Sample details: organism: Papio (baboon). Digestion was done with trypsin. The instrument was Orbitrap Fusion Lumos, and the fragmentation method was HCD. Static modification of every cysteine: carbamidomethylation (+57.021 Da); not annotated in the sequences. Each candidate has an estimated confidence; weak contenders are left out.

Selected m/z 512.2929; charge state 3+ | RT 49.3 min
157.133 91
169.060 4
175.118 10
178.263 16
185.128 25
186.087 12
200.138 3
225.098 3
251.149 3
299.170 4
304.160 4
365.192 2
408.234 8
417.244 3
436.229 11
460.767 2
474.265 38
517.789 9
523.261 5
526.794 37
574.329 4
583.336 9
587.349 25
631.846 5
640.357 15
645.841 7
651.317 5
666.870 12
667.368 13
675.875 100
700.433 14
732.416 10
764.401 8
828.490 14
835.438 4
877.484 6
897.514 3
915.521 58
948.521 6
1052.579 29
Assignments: {"a2": 157.133, "y1": 175.118, "b2": 185.128, "int AN": 186.087, "int HS": 225.098, "int IH": 251.149, "int LAN": 299.170, "y2": 304.160, "int NIH": 365.192, "y3": 417.244, "int ANIH": 436.229, "y4": 474.265, "y9-H2O²⁺": 517.789, "y9²⁺": 526.794, "y10-H2O²⁺": 574.329, "y10²⁺": 583.336, "y5": 587.349, "y11-NH3²⁺": 631.846, "y11²⁺": 640.357, "y12-H2O²⁺": 666.870, "y12-NH3²⁺": 667.368, "y12²⁺": 675.875, "y6": 700.433, "y13²⁺": 732.416, "y7": 828.490, "b8": 835.438, "y8-H2O": 897.514, "y8": 915.521, "b9": 948.521, "y9": 1052.579}
Best match: ALANIHSQLLGLER
Chance of being right: 99%
Elemental formula: C67H115N21O20
Monoisotopic mass: 1533.8627 Da
Bond coverage: 13 of 13
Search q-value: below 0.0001
From protein: Protein tweety homolog (TTYH1, A0A0A0MUZ9)
Position in protein: 321-334